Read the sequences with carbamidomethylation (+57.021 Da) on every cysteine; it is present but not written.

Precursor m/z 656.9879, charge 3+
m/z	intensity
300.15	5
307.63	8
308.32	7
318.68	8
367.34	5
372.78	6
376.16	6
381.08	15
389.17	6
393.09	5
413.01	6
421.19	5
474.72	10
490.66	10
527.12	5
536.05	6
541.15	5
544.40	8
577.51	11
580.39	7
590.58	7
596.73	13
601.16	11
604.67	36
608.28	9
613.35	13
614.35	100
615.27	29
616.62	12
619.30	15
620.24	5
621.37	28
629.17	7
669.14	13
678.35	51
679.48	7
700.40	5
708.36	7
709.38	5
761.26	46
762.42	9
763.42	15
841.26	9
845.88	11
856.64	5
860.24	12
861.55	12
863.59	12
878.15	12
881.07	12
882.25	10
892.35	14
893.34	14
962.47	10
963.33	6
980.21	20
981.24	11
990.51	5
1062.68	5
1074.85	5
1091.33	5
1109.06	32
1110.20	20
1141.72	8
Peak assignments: 614.35 [y5] | 678.35 [b11++] | 761.26 [y6] | 604.67 [b10++] | 1109.06 [b9] | 615.27 [y5 isotope] | 1110.20 [b9 isotope] | 980.21 [b8] | 381.08 [y6++] | 669.14 [b11-H2O++] | 878.15 [y14++] | 860.24 [y7] | 881.07 [b7] | 981.24 [b8 isotope] | 490.66 [b8++] | 762.42 [y6 isotope] | 307.63 [y5++] | 629.17 [b5-H2O] | 389.17 [y3] | 1091.33 [b9-H2O]
ID: TIDW[+31.9898]VSFVEVM[+15.9949]PQNQK
Match probability: 30%

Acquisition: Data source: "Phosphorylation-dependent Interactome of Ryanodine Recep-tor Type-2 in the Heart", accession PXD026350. The sample originates from Mus musculus. enzyme=trypsin. For these measurements the instrument was LTQ Orbitrap Discovery and fragmentation was done by CID. Low-resolution MS/MS; allow 0.5 m/z on fragment masses.